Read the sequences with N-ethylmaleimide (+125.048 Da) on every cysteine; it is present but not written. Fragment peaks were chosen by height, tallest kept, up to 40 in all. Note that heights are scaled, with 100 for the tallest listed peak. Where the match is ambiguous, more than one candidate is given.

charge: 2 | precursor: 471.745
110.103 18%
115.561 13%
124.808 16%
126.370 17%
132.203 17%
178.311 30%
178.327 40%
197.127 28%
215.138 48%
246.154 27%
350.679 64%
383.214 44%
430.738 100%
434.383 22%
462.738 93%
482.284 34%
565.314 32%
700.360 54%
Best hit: ELAM(ox)VHAR, near certain
Modifications: oxidation on M4; Chemical formula: C39H67N13O12S; Calculated monoisotopic mass: 941.4753 Da; Intensity explained: 52%; Bonds covered: 4 of 7; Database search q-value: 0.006; Observed mass: 941.475 Da
Explained peaks: 462.738 prec-H2O++; 350.679 y6++; 700.360 y6+; 215.138 a2+; 383.214 y3+; 482.284 y4+; 246.154 y2+

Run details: The study's record names Yarrowia lipolytica and Rhodotorula toruloides. The sample: strain: IFO0880; material: cells; method: label-free data-dependent acquisition, Orbitrap Fusion Lumos. Proteolysis: trypsin. Fragmented by HCD.